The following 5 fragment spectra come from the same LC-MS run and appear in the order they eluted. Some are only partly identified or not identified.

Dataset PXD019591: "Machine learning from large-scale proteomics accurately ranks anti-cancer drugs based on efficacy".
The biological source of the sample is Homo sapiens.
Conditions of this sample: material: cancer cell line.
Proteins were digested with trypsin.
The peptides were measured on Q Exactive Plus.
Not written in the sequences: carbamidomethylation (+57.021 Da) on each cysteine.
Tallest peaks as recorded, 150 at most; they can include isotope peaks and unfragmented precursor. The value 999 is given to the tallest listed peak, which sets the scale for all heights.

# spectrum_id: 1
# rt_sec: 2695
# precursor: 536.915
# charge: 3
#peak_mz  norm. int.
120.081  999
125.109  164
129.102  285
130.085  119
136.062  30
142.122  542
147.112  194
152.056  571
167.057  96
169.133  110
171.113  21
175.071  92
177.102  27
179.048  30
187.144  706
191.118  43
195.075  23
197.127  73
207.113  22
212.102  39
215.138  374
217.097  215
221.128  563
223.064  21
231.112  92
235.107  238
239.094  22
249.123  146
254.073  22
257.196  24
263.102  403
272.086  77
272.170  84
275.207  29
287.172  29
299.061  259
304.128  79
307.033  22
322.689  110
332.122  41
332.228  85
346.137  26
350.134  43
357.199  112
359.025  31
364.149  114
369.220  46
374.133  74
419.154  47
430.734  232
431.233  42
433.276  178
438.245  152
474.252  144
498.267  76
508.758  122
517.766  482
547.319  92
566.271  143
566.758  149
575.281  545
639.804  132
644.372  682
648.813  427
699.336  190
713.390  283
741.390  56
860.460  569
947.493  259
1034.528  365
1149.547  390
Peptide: LTFDSSFS[Phospho]PNTGKK (high)
Mods: phosphorylation on S8
Formula: C68H106N17O26P
Share of listed intensity explained: 77%
Bond coverage: 8 of 13
Protein match: Non-selective voltage-gated ion channel VDAC1 (VDAC1, P21796)
Location: 97-110
Marked peaks:
120.081 immonium F
187.144 a_2
644.372 y_6
860.460 y_8-98
221.128 internal-TF-28
575.281 y_11-98^2
517.766 y_10-98^2
648.813 y_12-98^2
263.102 internal-FD
1149.547 y_11-98
215.138 b_2
1034.528 y_10-98
129.102 y_1-18
713.390 y_7-98
947.493 y_9-98
235.107 internal-SF
430.734 y_8-98^2
217.097 internal-SF-18
147.112 y_1
699.336 y_13-98^2
433.276 y_4
566.758 y_10^2
249.123 internal-TF
474.252 y_9-98^2
130.085 y_1-17
364.149 internal-TFD
357.199 y_7-98^2
322.689 y_6^2
231.112 internal-TF-18
175.071 internal-SS
547.319 y_5
332.228 y_3
498.267 internal-PNTGK
197.127 b_2-18
350.134 internal-FDS
431.233 y_8-98^2 iso1
332.122 internal-FDS-18
212.102 internal-PN
275.207 y_2
287.172 internal-TGK
346.137 internal-TFD-18
257.196 y_2-18
207.113 internal-SF-28

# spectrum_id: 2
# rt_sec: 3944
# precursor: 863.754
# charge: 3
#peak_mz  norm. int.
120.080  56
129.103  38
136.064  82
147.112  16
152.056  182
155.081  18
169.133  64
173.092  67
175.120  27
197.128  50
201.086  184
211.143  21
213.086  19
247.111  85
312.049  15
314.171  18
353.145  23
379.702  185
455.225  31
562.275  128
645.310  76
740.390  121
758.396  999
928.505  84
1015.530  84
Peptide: AELPPPYTAIAS[Phospho]PDASGIPVINCR (medium); else AELPPPY[Phospho]TAIASPDASGIPVINCR (very low); else AELPPPYT[Phospho]AIASPDASGIPVINCR (very low)
These differ only in where the modification sits.
Protein match: Type 2 phosphatidylinositol 4,5-bisphosphate 4-phosphatase (PIP4P2, Q8N4L2)
Location: 36-59
Marked peaks for the first candidate:
758.396 y_6
379.702 y_6^2
201.086 b_2
562.275 y_4
928.505 y_8
1015.530 y_9
173.092 a_2
169.133 internal-PV-28
197.128 internal-PV
455.225 internal-PPPY
175.120 y_1
211.143 internal-LP
213.086 internal-PD
314.171 b_3

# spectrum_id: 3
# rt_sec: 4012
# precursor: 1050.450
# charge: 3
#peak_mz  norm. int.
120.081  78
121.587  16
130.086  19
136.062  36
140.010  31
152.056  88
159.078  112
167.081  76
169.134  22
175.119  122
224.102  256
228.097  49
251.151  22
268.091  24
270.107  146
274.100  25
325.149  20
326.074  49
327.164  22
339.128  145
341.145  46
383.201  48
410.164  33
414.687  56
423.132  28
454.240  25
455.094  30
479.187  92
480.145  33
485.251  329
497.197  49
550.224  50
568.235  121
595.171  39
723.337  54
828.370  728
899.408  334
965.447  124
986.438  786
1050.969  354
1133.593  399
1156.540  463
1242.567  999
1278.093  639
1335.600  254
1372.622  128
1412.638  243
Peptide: TGS[Phospho]PGDAPERPPLCDFSEGLSAPMDFYR (fairly high)
Mods: phosphorylation on S3
Formula: C133H198N35O48PS2
Share of listed intensity explained: 76%
Bond coverage: 13 of 27
Protein match: Pleckstrin homology domain-containing family M member 2 (PLEKHM2, Q8IWE5)
Location: 439-466
Marked peaks:
1242.567 y_21^2
986.438 y_8
828.370 y_6
1278.093 y_22^2
1156.540 y_10
899.408 y_7
485.251 y_3
1335.600 y_23^2
1412.638 y_25^2
270.107 internal-PGD
1372.622 y_12
175.119 y_1
568.235 b_7-98
159.078 b_2
120.081 immonium F
414.687 y_6^2
497.197 b_6-98
326.074 b_3
228.097 b_3-98
383.201 internal-PER
341.145 internal-PGDA
595.171 b_6
480.145 b_5
423.132 b_4
454.240 internal-APER
325.149 b_4-98

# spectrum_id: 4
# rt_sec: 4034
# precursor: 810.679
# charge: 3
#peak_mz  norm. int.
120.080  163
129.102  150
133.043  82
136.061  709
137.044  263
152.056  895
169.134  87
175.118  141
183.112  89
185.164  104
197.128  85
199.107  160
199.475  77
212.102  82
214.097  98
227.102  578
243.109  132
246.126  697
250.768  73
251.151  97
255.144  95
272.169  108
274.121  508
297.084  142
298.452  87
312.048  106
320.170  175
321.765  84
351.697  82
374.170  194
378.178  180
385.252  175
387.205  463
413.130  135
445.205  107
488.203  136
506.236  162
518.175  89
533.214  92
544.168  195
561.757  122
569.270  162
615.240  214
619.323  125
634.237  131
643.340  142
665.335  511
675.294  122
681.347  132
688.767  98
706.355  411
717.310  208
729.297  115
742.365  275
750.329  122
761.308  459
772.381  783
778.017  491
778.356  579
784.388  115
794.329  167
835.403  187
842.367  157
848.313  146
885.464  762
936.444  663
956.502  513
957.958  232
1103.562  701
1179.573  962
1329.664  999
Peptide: S[Phospho]IHS[Phospho]FMTHPEFAIEEELPR (high)
Mods: phosphorylation on S1 and phosphorylation on S4
Formula: C102H154N26O37P2S
Share of listed intensity explained: 40%
Bond coverage: 10 of 18
Protein match: Plasma membrane calcium-transporting ATPase 4 (ATP2B4, P23634)
Location: 1162-1180
Marked peaks:
1329.664 y_11
772.381 y_6
885.464 y_7
1103.562 y_9
778.356 precursor-98^3 iso1
956.502 y_8
665.335 y_11^2
778.017 precursor-98^3
957.958 y_16-98^2
615.240 b_10-98^2
374.170 internal-PEF
378.178 y_6-17^2
385.252 y_3
320.170 b_3-98
120.080 immonium F
643.340 y_5
175.118 y_1
634.237 b_5-98
784.388 y_13^2
272.169 y_2
445.205 internal-PEFA
255.144 y_2-17
183.112 b_2-98

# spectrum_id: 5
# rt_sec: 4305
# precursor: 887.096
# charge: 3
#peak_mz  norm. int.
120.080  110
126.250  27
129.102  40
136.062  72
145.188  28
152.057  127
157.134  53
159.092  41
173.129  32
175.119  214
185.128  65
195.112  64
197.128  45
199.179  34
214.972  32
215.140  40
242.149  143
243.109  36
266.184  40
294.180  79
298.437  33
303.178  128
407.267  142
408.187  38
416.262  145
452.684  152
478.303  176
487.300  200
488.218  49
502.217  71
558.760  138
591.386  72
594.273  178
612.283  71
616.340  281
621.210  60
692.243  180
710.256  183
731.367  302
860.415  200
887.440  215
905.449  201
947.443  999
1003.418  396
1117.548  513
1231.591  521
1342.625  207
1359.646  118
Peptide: S[Phospho]PSWTAPPVIALQNGLSEDEALQR (medium); else SPS[Phospho]WTAPPVIALQNGLSEDEALQR (very low)
These differ only in where the modification sits.
Protein match: AN1-type zinc finger protein 2B (ZFAND2B, Q8WV99)
Location: 181-204
Marked peaks for the first candidate:
947.443 y_8
1231.591 y_11
1117.548 y_10
731.367 y_6
616.340 y_5
175.119 y_1
1342.625 y_12-17
905.449 b_9-98
860.415 y_7
487.300 y_4
710.256 b_6
692.243 b_6-18
478.303 internal-PPVIA
416.262 y_3
242.149 internal-LQ
407.267 internal-PPVI
303.178 y_2
1359.646 y_12
294.180 internal-PPV
591.386 internal-PPVIAL
612.283 b_6-98
185.128 internal-IA
195.112 internal-PP
621.210 b_5-18
157.134 internal-IA-28
197.128 internal-PV
159.092 immonium W
243.109 internal-QN